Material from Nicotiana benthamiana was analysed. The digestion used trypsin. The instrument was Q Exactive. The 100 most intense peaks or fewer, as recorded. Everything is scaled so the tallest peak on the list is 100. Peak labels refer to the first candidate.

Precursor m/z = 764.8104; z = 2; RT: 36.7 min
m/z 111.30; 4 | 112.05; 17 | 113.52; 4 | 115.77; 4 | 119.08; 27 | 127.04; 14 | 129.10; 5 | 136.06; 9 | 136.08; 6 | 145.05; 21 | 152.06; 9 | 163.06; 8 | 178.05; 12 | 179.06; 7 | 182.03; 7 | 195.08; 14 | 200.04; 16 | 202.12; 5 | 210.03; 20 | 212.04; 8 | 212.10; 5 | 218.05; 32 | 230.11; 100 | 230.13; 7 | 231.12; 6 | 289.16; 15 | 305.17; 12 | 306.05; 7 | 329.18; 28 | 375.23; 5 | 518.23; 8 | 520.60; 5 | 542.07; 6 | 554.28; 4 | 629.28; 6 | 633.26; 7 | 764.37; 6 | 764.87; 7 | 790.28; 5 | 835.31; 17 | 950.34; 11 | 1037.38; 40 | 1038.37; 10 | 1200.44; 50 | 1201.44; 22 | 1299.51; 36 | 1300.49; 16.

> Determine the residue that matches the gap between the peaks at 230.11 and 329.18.
Taking the difference yields 99.07, in agreement with valine (V), residue mass 99.07.

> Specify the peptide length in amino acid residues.
It contains 14 residues.

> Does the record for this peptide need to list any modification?
No.

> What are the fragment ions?
  289.16 y3+ +GGR
  518.23 y5+ +ND
  633.26 y6+ +D
  835.31 y8+ +SD
  1037.38 y10+ +SD
  1200.44 y11+ +Y
  1299.51 y12+ +V
  230.11 b2+ +TQ
  329.18 b3+ +V
  212.10 b2-H2O+
  202.12 a2+
  136.08 Imm-Y
  231.12 b2+ 13C
  1038.37 y10+ 13C
  1201.44 y11+ 13C

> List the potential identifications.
{"TQVYSDSDDNDGGR": "99%"}

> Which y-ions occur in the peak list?
y3, y5, y6, y8, y10, y11 and y12.

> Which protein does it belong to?
ATP-dependent RNA helicase (LOC104209998, A0A1U7V4C9, Nicotiana sylvestris), residues 111 to 124; it is shared, with other genes numbering 1.

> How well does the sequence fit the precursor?
A theoretical m/z of 764.8110 puts the error at -0.7 ppm.

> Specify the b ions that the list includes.
b2 and b3.